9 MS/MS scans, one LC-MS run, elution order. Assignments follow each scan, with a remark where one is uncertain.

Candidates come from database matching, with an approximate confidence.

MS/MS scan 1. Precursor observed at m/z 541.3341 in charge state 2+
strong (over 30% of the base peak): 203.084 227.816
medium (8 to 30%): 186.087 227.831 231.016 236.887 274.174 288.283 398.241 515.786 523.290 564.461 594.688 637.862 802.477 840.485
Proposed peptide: KIVTEIPGPK (0.60)
Measured neutral mass: 1080.654 Da
Labelled peaks: 398.241 = y4, 840.485 = y8

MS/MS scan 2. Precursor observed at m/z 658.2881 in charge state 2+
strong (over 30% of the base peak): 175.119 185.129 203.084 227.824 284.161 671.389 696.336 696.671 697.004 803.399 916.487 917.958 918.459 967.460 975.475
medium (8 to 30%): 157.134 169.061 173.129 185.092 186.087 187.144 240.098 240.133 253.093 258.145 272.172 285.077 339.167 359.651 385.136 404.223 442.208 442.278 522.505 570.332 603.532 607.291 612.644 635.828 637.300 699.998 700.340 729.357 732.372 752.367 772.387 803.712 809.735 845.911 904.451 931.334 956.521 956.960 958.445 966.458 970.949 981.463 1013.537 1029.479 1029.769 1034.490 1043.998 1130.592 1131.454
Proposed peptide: unassigned
Measured neutral mass: 1314.562 Da

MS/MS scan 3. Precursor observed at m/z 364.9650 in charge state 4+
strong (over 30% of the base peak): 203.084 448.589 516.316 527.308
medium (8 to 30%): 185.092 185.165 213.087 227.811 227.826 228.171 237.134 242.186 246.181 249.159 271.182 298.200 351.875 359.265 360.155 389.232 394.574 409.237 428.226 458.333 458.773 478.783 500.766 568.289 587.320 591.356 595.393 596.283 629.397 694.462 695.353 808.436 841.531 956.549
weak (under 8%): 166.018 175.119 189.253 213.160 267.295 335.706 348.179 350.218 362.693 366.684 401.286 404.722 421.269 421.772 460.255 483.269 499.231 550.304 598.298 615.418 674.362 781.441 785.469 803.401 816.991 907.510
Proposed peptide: LGRVDVFELRPR (0.90)
Share of listed intensity explained: 18% | Measured neutral mass: 1455.831 Da | Residues the ladder does not order: G2-D5, L9-P11
Labelled peaks: 175.119 = y1, 271.182 = y4^2, 335.706 = y5^2, 409.237 = y6^2, 458.773 = y7^2, 448.589 = y11^3

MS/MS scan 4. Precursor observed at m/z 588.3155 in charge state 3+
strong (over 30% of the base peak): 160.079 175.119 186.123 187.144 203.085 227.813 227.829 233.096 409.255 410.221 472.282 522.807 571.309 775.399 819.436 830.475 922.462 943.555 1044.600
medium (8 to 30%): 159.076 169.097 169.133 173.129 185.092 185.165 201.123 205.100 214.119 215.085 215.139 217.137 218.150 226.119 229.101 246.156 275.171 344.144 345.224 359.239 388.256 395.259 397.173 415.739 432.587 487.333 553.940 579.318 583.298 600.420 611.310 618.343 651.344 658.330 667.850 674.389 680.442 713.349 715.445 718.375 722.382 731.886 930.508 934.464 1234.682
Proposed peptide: VNDSITANAKFDVIGKA (0.85)
Share of listed intensity explained: 8% | Measured neutral mass: 1761.925 Da | Residues the ladder does not order: V1-N2, D3-S4, T6-V13, K16-A17
Labelled peaks: 218.150 = y2, 275.171 = y3, 388.256 = y4, 1234.682 = y12, 674.389 = y13^2, 214.119 = b2, 201.123 = y2-NH3, 186.123 = a2

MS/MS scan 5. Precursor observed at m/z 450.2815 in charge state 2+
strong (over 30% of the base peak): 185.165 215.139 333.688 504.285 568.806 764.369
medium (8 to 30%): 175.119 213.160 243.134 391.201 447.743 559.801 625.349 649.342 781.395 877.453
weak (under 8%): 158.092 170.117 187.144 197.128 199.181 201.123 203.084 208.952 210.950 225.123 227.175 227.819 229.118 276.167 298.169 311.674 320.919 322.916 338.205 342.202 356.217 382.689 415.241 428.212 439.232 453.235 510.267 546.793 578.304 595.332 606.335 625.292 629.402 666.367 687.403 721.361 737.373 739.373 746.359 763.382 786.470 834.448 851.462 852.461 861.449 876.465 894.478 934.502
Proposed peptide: unknown
Measured neutral mass: 898.548 Da
Some peaks fit a peptide that may have been co-isolated: VIELIDAYRTR, 3+, precursor 450.26. Ions: 175.119 = y1, 213.160 = b2, 276.167 = y2, 342.202 = b3, 595.332 = y4, 666.367 = y5, 781.395 = y6, 894.478 = y7

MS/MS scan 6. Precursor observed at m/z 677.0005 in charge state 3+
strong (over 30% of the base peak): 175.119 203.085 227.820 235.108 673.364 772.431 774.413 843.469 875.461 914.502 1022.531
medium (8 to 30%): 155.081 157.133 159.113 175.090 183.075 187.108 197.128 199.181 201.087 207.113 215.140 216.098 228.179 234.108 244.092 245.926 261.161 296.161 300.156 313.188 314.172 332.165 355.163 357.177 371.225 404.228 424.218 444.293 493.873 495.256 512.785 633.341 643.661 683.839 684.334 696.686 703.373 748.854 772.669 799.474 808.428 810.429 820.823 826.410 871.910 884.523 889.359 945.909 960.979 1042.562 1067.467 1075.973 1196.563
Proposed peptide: AYISVEGISDADAEKYAAR (0.55)
Measured neutral mass: 2027.980 Da
Labelled peaks: 175.119 = y1, 808.428 = y7, 1196.563 = y11, 683.839 = y13^2, 235.108 = b2, 296.161 = y5-NH3^2, 207.113 = a2

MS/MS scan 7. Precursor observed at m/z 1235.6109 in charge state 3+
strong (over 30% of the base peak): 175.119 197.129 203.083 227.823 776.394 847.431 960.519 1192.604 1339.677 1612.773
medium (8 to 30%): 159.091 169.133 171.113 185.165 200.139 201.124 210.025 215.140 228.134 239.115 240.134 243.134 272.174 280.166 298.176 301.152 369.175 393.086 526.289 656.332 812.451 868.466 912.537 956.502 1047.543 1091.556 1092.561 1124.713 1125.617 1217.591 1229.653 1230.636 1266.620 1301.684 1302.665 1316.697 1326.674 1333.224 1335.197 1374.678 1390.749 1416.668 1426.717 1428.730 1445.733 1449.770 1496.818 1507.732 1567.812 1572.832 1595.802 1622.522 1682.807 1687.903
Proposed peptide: HTPGVTGFVGNAYDPVPLSIDEVFTMLAPVFEER (0.90)
Share of listed intensity explained: 39% | Measured neutral mass: 3703.811 Da | Residues the ladder does not order: H1-T2, P3-D14, P15-V16, P17-I20, D21-V23, P29-E33
Labelled peaks: 175.119 = y1, 776.394 = y6, 847.431 = y7, 960.519 = y8, 1091.556 = y9, 1192.604 = y10, 1339.677 = y11, 1682.807 = y14, 239.115 = b2, 1416.668 = b14, 1612.773 = b16, 1445.733 = y26-H2O^2, 280.166 = internal PLS-H2O, 298.176 = internal PLS, 526.289 = internal PLSID, 1092.561 = y9 isotope

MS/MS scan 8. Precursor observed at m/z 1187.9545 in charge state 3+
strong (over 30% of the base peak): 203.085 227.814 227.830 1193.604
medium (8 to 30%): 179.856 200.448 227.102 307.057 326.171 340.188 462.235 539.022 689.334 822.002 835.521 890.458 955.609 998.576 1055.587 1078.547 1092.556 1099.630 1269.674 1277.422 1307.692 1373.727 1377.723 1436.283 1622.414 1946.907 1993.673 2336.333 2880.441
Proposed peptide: not identified
Measured neutral mass: 3560.842 Da

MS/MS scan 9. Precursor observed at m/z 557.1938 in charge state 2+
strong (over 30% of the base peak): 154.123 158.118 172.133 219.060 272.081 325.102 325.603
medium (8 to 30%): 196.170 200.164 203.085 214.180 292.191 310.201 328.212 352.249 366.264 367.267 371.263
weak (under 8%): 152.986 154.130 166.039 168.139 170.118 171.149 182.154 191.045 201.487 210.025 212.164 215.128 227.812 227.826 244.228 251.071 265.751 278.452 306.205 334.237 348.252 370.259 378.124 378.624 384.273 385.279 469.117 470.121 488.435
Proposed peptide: unassigned
Measured neutral mass: 1112.373 Da

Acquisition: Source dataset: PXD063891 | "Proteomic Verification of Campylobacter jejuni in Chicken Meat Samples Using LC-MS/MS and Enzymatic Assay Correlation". Digestion: trypsin. MS used: Orbitrap Exploris 240.